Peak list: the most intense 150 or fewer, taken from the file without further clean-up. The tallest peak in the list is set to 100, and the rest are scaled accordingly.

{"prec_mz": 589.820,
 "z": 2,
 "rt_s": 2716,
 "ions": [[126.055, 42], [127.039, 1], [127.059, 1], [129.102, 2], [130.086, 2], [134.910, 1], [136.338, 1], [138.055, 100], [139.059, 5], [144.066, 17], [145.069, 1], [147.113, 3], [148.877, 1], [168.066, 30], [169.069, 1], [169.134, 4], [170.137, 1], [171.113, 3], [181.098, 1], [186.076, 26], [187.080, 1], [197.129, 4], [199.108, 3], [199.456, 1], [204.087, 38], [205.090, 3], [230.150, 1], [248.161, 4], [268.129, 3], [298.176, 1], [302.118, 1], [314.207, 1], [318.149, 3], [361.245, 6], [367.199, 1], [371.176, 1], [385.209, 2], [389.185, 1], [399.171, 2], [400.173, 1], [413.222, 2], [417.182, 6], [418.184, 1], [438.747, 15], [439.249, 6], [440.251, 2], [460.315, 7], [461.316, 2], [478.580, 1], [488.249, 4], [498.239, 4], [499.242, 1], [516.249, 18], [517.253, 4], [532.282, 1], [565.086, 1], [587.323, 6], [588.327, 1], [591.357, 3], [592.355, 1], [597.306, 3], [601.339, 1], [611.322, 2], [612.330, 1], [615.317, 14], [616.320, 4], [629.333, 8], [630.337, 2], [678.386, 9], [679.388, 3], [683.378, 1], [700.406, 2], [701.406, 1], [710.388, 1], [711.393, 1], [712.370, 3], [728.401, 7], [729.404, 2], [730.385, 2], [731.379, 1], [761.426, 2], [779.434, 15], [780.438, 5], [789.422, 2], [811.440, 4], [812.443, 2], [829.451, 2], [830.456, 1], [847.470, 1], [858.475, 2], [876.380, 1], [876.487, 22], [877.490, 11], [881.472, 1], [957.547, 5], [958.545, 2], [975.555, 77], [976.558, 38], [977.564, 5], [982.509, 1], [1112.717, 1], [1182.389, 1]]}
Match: VPTSMVLTK + O-linked sugar of composition HexNAc1 (+203.079 Da) (site open)
Confidence in the match: probable
Neutral mass: 1177.625 Da
Matched peaks: y1-H2O+ (129.102), y1-NH3+ (130.086), ox HexNAc fragment (138.055), ox HexNAc fragment isotope (139.059), ox HexNAc fragment (144.066), ox HexNAc fragment isotope (145.069), y1+ (147.113), ox HexNAc-2H2O (168.066), ox HexNAc-2H2O isotope (169.069), a2+ (169.134), a2+ isotope (170.137), PT-CO internal (171.113), PT-H2O internal (181.098), ox HexNAc-H2O (186.076), ox HexNAc-H2O isotope (187.080), b2+ (197.129), PT internal (199.108), ox HexNAc (204.087), ox HexNAc isotope (205.090), y2-H2O+ (230.150), y2+ (248.161), b3+ (298.176), VLT internal (314.207), SMV internal (318.149), y3+ (361.245), b4+ (385.209), PTSM internal (417.182), PTSM internal isotope (418.184), y8++ (438.747), y8++ isotope (439.249), y4+ (460.315), y4+ isotope (461.316), b5-H2O+ (498.239), b5-H2O+ isotope (499.242), b5+ (516.249), b5+ isotope (517.253), a6+ (587.323), a6+ isotope (588.327), b6-H2O+ (597.306), b6+ (615.317), b6+ isotope (616.320), PTSMVL internal (629.333), PTSMVL internal isotope (630.337), y6+ (678.386), y6+ isotope (679.388), a7+ (700.406), a7+ isotope (701.406), b7+ (728.401), b7+ isotope (729.404), y7-H2O+ (761.426), y7+ (779.434), y7+ isotope (780.438), b8-H2O+ (811.440), b8-H2O+ isotope (812.443), b8+ (829.451), b8+ isotope (830.456), y8-H2O+ (858.475), y8+ (876.487), y8+ isotope (877.490), Y0+ (975.555), Y0+ isotope (976.558), Y0+ 2nd isotope (977.564)

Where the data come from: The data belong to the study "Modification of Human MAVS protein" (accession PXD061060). This sample is of Homo sapiens origin. The study maps succination sites on the human MAVS protein. MAVS was expressed in HEK293 cells, immunoprecipitated, gel-purified and digested with trypsin for LC-MS/MS identification of modified residues. The enzyme used for digestion was trypsin. The mass spectrometer used was Orbitrap Exploris 480, with HCD as the fragmentation method.